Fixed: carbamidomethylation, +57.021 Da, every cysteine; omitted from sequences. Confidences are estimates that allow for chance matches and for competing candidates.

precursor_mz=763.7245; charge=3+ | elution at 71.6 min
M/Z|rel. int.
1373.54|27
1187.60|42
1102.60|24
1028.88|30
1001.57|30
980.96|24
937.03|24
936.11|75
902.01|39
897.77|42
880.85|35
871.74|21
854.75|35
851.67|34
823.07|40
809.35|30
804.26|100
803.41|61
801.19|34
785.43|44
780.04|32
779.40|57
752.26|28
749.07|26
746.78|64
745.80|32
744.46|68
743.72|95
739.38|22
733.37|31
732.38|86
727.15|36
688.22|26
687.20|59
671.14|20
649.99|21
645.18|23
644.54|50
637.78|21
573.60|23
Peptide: VAQGLIYGENAAWIASDPAQSK
Conf.: probable
Alternatives: none in contention
Monoisotopic mass: 2288.1437 Da
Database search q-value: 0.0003
Observed mass: 2288.152 Da
Order not shown by the fragments: V1-I6, Y7-A12, P18-Q20, S21-K22
Annotation: 645.18: y6; 671.14: y13-H2O 2+; 687.20: b13 2+; 732.38: y7; 733.37: y7 iso1; 779.40: b15 2+; 803.41: y8; 823.07: b16 2+; 854.75: y16 2+; 871.74: b17-H2O 2+; 880.85: b17 2+; 1028.88: b20 2+; 1102.60: y10; 1187.60: b12; 1373.54: b13

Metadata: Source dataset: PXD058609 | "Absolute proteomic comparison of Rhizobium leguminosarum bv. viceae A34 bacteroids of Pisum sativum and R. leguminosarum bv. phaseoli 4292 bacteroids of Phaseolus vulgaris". Sample details: material: root nodule bacteroids. The digesting enzyme was trypsin. Note that the data were acquired on LTQ Orbitrap with CID fragmentation. Fragments were measured at unit resolution, so match them within 0.5 m/z.